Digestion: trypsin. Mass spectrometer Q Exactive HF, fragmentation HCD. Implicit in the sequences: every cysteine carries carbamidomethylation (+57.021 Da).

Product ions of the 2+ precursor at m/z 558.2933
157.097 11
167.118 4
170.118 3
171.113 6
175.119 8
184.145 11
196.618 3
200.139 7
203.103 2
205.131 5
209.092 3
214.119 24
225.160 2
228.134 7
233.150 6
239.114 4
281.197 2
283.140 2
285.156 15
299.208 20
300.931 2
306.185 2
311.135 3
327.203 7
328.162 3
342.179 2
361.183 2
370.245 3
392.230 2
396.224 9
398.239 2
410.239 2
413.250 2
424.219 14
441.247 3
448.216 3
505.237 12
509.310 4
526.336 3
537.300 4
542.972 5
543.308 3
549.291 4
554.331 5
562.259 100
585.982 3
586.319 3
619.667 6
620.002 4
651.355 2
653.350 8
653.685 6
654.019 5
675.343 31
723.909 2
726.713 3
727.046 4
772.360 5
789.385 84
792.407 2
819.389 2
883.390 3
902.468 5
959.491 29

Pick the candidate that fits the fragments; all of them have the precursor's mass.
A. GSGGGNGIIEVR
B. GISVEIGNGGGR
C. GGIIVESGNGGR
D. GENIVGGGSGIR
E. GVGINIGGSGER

E. For the b and y ions, the match counts are 1 for A, 2 for B, 2 for C, 1 for D and 14 for E.

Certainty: 99%
Interpreted peaks: 157.097: b2, 171.113: internal GI, 175.119: y1, 200.139: internal IN-CO, 214.119: b3, 228.134: internal IN, 285.156: internal GIN, 299.208: a4, 327.203: b4, 342.179: internal NIGG, 361.183: y3, 398.239: internal GINI, 413.250: a5, 424.219: b5-NH3, 441.247: b5, 448.216: y4, 505.237: y5, 526.336: a6, 537.300: b6-NH3, 549.291: precursor-H2O++, 554.331: b6, 562.259: y6, 675.343: y7, 772.360: y8-NH3, 789.385: y8, 902.468: y9, 959.491: y10